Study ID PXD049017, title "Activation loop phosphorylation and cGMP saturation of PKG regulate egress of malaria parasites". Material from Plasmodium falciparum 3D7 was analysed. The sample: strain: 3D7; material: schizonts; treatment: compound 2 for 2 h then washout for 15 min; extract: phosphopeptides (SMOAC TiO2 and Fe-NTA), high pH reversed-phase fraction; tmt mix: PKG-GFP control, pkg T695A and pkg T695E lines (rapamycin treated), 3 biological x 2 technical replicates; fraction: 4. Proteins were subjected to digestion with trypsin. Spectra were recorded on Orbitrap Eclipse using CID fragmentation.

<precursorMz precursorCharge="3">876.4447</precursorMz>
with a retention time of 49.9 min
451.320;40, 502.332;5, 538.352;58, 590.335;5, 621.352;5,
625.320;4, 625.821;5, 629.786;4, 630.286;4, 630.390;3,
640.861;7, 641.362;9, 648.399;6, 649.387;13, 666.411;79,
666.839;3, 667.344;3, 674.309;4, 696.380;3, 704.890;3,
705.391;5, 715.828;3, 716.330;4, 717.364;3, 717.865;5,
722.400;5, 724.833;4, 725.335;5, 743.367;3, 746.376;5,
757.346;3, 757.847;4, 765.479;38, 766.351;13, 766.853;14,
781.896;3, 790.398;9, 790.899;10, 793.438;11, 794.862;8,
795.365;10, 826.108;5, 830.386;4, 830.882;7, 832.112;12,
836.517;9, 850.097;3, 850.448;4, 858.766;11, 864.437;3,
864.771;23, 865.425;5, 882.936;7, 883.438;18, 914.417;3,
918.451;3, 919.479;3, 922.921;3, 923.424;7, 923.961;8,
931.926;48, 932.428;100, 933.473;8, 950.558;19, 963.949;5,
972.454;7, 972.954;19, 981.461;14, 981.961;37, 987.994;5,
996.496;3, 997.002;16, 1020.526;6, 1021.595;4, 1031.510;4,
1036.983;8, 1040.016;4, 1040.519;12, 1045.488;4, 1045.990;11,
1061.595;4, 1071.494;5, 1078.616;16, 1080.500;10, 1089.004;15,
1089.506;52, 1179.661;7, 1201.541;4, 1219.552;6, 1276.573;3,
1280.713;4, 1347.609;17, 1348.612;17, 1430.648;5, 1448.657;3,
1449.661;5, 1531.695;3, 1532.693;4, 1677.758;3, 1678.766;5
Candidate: [+304.2071]-GASTTAGS[+79.9663]TTGATTGANAVQSK[+304.2071], 0.85; or [+304.2071]-GASTTAGST[+79.9663]TGATTGANAVQSK[+304.2071], 0.10
Too few site-determining ions to place the modification firmly.
PTMs: a TMTpro tag on the N-terminus, phosphorylation on S8 and a TMTpro tag on K22; Molecular formula: C92[13C]14H182N27[15N]4O43P; Backbone bonds with an ion: 15 of 21; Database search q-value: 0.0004; Order not fixed by the main ion series: G1-T4, G7-T10
Ion assignments for the leading candidate:
- 451.320: y1
- 538.352: y2
- 666.411: y3
- 765.479: y4
- 836.517: y5
- 950.558: y6
- 1021.595: y7
- 1078.616: y8
- 1179.661: y9
- 590.335: y9++
- 1280.713: y10
- 640.861: y10++
- 704.890: y12++
- 621.352: b4
- 722.400: b5
- 793.438: b6
- 1219.552: b10
- 1276.573: b11
- 1347.609: b12
- 1448.657: b13
- 1677.758: b16
- 648.399: y3-H2O
- 649.387: y3-NH3
- 1061.595: y8-NH3
- 696.380: y12-NH3++
- 1045.990: y19-NH3++
- 1089.506: y20-NH3++
- 919.479: b8-H3PO4
- 1020.526: b9-H3PO4
- 1201.541: b10-H2O
- 1430.648: b13-H2O
- 1531.695: b14-H2O
- 641.362: y10++ isotope
- 705.391: y12++ isotope
- 1348.612: b12 isotope
- 1449.661: b13 isotope
- 1532.693: b14-H2O isotope
- 1678.766: b16 isotope